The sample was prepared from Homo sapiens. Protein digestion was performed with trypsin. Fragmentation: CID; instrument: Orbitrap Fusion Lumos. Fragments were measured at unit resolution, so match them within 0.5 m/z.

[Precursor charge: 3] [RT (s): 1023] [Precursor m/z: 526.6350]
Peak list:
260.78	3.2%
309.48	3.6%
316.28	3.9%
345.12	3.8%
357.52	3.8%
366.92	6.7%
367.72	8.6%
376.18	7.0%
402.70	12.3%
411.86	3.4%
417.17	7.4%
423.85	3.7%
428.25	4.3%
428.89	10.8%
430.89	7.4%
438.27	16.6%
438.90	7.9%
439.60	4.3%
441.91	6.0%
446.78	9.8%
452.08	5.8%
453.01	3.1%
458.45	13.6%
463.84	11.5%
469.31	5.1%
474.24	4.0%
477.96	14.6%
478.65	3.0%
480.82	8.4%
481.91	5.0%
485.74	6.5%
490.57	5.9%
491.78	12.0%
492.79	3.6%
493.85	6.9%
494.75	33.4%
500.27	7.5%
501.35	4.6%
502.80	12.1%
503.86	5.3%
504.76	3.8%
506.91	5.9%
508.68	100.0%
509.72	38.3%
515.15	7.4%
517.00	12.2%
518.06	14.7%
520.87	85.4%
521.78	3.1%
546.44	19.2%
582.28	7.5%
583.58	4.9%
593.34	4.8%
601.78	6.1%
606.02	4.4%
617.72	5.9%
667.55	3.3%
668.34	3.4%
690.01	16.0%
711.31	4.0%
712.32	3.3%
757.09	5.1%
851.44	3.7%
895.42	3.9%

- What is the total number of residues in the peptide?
  It has 11 residues.

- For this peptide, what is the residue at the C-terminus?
  Lysine, written K.

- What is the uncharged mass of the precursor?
  Neutral mass = 3 × (m/z − 1.00728) = 1576.883 Da.

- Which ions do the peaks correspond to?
    376.18 y1+
  402.70 y3++
  438.27 y4++
  502.80 y5++
  546.44 y6++
  690.01 y9++
  520.87 precursor-H2O+++

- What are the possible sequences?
    QAESASEAAK(+229.16)K(+229.16), confident

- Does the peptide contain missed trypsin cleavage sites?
  1 missed, following K10.